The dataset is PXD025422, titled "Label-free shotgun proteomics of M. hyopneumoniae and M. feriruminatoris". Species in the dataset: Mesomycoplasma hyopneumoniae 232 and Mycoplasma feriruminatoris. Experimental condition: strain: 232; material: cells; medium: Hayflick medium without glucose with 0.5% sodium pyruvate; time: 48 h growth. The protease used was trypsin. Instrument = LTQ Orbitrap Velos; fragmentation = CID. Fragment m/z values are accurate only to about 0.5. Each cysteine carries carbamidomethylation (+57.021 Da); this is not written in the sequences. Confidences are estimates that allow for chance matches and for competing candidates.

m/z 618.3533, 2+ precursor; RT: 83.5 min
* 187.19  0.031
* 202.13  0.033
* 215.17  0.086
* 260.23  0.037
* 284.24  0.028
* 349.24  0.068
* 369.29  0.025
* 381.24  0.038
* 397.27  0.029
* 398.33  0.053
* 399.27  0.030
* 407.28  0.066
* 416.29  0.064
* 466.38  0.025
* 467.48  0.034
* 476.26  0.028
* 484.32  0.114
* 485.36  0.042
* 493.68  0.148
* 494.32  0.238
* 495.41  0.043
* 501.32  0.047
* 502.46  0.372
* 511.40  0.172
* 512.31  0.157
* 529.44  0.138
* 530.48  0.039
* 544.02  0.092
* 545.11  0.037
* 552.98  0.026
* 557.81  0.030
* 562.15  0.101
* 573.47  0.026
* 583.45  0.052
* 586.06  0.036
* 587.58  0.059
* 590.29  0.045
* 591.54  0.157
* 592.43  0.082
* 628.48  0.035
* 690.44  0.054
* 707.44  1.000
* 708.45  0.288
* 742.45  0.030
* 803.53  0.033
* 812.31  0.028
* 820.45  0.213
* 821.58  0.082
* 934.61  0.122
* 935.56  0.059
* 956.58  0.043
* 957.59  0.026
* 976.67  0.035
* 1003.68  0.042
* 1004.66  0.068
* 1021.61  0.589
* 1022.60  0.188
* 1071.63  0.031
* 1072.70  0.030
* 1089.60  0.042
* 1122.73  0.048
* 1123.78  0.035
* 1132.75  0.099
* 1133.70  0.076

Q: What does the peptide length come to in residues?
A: The peptide has 11 residues.

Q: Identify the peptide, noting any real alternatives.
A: LTSNLVNSFLK (confidence 0.99)

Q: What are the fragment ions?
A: y2 = 260.23, y3 = 407.28, y4 = 494.32, y6 = 707.44, y7 = 820.45, y8 = 934.61, y9 = 1021.61, y10 = 1122.73, y10^2 = 562.15, b2 = 215.17, b4 = 416.29, b5 = 529.44, b6 = 628.48, b7 = 742.45, b9 = 976.67, b10 = 1089.60, y4-H2O = 476.26, y5-H2O = 590.29, y6-NH3 = 690.44, y7-NH3 = 803.53, y9-H2O = 1003.68, y9-NH3 = 1004.66, y9-H2O^2 = 502.46, b3-H2O = 284.24, b4-H2O = 398.33, b10-H2O = 1071.63, a2 = 187.19, a5 = 501.32, y9^2 or b5-H2O = 511.40, y4 13C = 495.41, b5 13C = 530.48, y6 13C = 708.45, y7 13C = 821.58, y8 13C = 935.56, y9 13C = 1022.60, y10 13C = 1123.78

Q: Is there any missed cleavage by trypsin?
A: There are none.